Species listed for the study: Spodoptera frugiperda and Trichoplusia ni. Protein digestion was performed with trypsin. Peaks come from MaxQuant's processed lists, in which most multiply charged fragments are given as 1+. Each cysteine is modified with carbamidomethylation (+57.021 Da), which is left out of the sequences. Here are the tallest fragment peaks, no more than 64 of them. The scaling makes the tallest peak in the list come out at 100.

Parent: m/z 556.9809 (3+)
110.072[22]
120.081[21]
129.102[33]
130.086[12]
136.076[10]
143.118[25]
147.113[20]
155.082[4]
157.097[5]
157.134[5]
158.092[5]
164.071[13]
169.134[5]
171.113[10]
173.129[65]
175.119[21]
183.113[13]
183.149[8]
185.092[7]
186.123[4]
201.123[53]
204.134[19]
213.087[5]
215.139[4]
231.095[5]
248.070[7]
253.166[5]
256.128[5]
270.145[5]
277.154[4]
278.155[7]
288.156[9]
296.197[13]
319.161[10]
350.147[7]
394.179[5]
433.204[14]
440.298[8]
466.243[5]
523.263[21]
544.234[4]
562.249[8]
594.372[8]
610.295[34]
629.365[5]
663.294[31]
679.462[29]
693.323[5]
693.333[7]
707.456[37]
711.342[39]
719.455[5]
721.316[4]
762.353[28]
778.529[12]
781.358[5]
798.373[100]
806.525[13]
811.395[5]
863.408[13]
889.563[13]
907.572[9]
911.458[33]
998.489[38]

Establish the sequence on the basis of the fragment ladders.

The precursor ion at m/z 556.9809 carries charge 3+, so its neutral mass is 1667.921 Da.

y ions, from the C-terminus, starting at water plus a proton (19.018):
y1 147.113: +128.095 = K
y2 204.134: +57.021 = G
y3 319.161: +115.027 = D
y4 433.204: +114.043 = N
y5 562.249: +129.045 = E
y6 663.294: +101.045 = T
y8 863.408: +200.114 = tentatively L/I + S, or T + V, order unknown
Gap from the last y ion to MH+: 805.52 = an open gap

b ladder (N-terminus first), start = proton (1.007):
b2 171.113: +170.106 = tentatively A + V, or G + L/I, order unknown
b4 440.298: +269.185 = tentatively L/I + R, order unknown
b6 594.372: +154.074 = tentatively G + P, order unknown
b7 707.456: +113.084 = L/I
b8 806.525: +99.069 = V
b9 907.572: +101.047 = T

Joining the ladders at b 907.572 and y 663.294: 99.07 = V

So far the sequence reads <gap 170.106><gap 269.185><gap 154.074>LVTVTENDGK, with masses in place of the unread parts. L = Leu or Ile.

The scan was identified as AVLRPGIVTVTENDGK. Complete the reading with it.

AV weighs 170.106, for the gap of 170.106.
LR weighs 269.185, for the gap of 269.185.
PG weighs 154.074, for the gap of 154.074.
Its calculated mass is 1667.921 Da, and the precursor gives 1667.921.

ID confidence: 0.99
Fragment assignments:
ion	m/z
b7	707.456
y1-H2O	129.102
y6	663.294
a7	679.462
a2	143.118
y1	147.113
y2	204.134
y4	433.204
b8	806.525
b9-H2O	889.563
y8	863.408
a8	778.529
y1-NH3	130.086
b2	171.113
y3	319.161
b9	907.572
b6	594.372
y5	562.249
b4	440.298
y5-H2O	544.234
y2-H2O	186.123